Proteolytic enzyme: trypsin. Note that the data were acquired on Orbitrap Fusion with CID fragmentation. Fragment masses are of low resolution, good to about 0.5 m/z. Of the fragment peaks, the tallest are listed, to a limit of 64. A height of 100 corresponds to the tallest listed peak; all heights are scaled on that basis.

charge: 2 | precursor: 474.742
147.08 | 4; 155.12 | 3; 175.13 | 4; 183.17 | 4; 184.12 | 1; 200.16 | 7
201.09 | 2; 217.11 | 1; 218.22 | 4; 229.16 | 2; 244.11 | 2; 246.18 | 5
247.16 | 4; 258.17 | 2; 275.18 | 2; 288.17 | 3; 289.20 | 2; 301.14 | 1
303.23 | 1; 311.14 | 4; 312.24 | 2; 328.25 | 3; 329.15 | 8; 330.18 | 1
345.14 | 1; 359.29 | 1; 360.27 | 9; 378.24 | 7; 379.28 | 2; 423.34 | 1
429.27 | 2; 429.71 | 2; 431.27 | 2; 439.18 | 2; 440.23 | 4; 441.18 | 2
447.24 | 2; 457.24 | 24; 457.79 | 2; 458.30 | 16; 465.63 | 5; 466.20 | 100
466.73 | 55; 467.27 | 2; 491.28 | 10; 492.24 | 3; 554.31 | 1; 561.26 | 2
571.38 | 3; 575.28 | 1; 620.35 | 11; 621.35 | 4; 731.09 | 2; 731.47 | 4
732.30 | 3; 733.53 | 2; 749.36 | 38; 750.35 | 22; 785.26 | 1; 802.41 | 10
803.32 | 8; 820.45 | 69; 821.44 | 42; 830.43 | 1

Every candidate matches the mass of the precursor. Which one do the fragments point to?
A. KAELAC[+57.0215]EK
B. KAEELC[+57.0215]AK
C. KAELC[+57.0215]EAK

B

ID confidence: almost certain, 99%
Assigned peaks: 466.20: p-H2O(2+), 820.45: y7, 466.73: p-NH3(2+), 821.44: y7 iso1, 749.36: y6, 750.35: y6 iso1, 458.30: b4, 620.35: y5, 491.28: y4, 802.41: b7, 360.27: y3-H2O, 329.15: b3, 378.24: y3, 246.18: y4(2+), 311.14: b3-H2O, 183.17: b2-NH3, 440.23: b4-H2O, 218.22: y2, 621.35: y5 iso1, 147.08: y1, 492.24: y4 iso1, 571.38: b5, 379.28: y3 iso1